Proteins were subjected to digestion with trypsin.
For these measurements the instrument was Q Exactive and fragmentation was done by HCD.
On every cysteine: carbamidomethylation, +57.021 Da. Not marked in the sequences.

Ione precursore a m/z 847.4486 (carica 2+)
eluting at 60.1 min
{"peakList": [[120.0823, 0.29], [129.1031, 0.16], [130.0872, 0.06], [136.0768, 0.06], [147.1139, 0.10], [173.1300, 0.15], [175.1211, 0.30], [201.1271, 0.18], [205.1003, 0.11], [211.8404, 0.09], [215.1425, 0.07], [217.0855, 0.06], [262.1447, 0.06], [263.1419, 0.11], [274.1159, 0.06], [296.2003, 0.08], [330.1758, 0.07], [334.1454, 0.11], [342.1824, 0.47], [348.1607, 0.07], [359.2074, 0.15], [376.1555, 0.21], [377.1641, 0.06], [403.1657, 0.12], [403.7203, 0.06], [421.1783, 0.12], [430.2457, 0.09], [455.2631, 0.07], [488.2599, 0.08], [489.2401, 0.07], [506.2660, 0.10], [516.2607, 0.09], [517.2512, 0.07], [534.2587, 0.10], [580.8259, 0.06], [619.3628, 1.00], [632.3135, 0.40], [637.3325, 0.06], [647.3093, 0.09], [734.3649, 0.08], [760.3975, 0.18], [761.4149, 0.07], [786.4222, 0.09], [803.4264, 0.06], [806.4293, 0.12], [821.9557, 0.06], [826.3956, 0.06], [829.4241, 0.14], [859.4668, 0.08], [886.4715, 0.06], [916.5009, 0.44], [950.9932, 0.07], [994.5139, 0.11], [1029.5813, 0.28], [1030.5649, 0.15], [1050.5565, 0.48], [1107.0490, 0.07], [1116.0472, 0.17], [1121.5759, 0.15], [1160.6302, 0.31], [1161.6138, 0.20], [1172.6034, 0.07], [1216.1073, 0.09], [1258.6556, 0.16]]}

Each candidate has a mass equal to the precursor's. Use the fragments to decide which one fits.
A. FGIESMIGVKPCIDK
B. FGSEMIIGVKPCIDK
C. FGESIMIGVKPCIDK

C, which is FGESIMIGVKPCIDK. Matching b and y ions: 11 for A, 10 for B and 13 for C.

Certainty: 99%
Ion assignments:
y1: 147.1139
y2: 262.1447
y5: 632.3135
y6: 760.3975
y7: 859.4668
y7^2: 430.2457
y8: 916.5009
y9: 1029.5813
y10: 1160.6302
y10^2: 580.8259
b2: 205.1003
b3: 334.1454
b4: 421.1783
b5: 534.2587
y1-H2O: 129.1031
y1-NH3: 130.0872
y4-H2O: 517.2512
b4-H2O: 403.1657
b5-H2O: 516.2607
a5: 506.2660
imm(F): 120.0823